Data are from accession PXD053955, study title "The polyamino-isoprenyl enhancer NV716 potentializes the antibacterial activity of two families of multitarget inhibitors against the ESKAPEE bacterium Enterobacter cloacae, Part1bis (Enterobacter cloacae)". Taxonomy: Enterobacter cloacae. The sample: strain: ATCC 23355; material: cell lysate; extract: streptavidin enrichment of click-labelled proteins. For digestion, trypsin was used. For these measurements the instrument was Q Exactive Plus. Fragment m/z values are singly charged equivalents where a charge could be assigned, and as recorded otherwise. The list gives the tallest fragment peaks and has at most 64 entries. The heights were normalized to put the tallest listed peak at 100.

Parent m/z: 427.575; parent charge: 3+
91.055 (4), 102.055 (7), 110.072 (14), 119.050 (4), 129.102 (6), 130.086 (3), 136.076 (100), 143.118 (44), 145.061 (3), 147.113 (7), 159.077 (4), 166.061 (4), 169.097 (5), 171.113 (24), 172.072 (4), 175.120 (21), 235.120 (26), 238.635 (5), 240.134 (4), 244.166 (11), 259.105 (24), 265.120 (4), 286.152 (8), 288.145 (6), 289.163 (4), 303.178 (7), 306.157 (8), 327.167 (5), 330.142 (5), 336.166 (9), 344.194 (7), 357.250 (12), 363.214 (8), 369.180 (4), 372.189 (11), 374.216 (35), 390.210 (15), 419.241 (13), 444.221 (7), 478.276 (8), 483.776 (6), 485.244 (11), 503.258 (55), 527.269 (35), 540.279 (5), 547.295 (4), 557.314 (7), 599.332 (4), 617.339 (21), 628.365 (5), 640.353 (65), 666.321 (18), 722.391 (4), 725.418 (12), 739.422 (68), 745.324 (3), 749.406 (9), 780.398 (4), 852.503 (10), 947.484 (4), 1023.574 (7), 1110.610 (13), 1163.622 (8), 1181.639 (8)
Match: VASGNIVLHTNR, probability 99%
Calculated mass: 1279.6997 Da
Backbone bonds with an ion: 11 of 11
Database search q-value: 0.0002
Measured neutral mass: 1279.703 Da
Peaks accounted for: [(110.072, "immonium H"), (143.118, "a2"), (171.113, "b2"), (175.120, "y1"), (240.134, "b3-18"), (259.105, "internal-SGN"), (289.163, "y2"), (330.142, "internal-ASGN"), (372.189, "internal-SGNI"), (390.210, "y3"), (483.776, "y8(2+)"), (527.269, "y4"), (547.295, "y10-17(2+)"), (640.353, "y5"), (722.391, "y6-17"), (739.422, "y6"), (852.503, "y7"), (1023.574, "y9"), (1110.610, "y10"), (1163.622, "y11-18"), (1181.639, "y11")]